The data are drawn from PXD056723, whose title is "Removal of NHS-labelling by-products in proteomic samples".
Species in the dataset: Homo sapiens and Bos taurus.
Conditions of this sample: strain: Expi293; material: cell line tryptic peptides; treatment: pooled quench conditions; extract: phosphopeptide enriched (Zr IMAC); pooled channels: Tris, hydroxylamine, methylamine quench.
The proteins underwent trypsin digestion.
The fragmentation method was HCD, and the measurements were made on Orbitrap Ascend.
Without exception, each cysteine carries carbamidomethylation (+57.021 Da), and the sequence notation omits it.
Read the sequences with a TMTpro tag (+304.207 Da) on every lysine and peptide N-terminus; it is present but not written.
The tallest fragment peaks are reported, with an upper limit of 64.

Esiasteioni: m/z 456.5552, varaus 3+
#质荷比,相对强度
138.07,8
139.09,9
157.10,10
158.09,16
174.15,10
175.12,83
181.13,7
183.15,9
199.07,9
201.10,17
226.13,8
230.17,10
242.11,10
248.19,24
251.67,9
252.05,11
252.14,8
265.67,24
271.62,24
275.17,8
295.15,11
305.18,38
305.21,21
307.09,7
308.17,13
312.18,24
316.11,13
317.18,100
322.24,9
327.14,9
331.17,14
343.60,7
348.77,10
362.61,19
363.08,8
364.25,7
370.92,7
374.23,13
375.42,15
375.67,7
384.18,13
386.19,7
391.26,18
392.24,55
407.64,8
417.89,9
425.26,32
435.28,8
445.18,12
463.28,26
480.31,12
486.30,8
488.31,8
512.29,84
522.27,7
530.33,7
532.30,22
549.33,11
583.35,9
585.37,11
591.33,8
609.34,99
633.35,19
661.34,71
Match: SAS(+79.97)EPSLHR, probability 99%
Molecular formula: C48[13C]7H92N15[15N]2O21P
Theoretical neutral mass: 1366.6567 Da
Matched intensity: 49%
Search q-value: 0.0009
Precursor neutral mass: 1366.644 Da
Stretches of unproven order: S3-E4
Fragment annotation:
* 158.09 = y1-17
* 175.12 = y1
* 295.15 = y2-17
* 305.18 = y5(2+)
* 305.21 = whole tag
* 312.18 = y2
* 364.25 = a1
* 392.24 = b1
* 425.26 = y3
* 435.28 = a2
* 463.28 = b2
* 512.29 = y4
* 532.30 = b3-98
* 591.33 = y5-18
* 609.34 = y5
* 661.34 = b4-98